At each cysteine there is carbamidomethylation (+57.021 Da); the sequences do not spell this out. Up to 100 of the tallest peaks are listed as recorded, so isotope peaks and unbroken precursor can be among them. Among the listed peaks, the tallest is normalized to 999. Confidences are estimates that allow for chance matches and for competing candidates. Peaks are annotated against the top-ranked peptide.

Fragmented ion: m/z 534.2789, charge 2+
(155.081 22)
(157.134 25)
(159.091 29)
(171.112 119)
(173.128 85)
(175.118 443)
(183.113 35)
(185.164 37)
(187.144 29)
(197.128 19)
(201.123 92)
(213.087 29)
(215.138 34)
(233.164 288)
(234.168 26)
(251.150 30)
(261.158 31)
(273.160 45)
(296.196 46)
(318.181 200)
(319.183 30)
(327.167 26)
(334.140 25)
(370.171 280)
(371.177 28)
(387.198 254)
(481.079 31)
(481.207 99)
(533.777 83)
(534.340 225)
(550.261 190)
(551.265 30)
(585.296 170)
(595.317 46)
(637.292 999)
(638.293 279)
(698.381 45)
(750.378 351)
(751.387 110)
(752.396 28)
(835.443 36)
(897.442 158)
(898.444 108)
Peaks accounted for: b2 at 171.11, int IS-CO at 173.13, y1 at 175.12, int IS-H2O at 183.11, int IS at 201.12, int PD at 213.09, int LF-CO at 233.16, int LF-CO M+1 at 234.17, int LF at 261.16, b3 at 318.18, b3 M+1 at 319.18, y3-NH3 at 370.17, y3-NH3 M+1 at 371.18, y3 at 387.20, y4 at 550.26, y4 M+1 at 551.27, y5 at 637.29, y5 M+1 at 638.29, y6 at 750.38, y6 M+1 at 751.39, y6 M+2 at 752.40, y7 at 897.44, y7 M+1 at 898.44
Proposed sequence: GLFISYPDR
Conf.: 99%
PTMs: none
Formula: C50H74N12O14
Calculated mass: 1066.5447 Da
Bond coverage: 6 of 8
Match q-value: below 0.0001
Precursor neutral mass: 1066.543 Da
Residues the ladder does not order: G1-L2, P7-D8

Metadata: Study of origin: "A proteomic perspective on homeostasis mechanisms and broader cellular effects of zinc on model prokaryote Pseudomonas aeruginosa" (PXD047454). The sample was taken from Pseudomonas aeruginosa PAO1. Protein cleavage by trypsin. These spectra were measured on Q Exactive.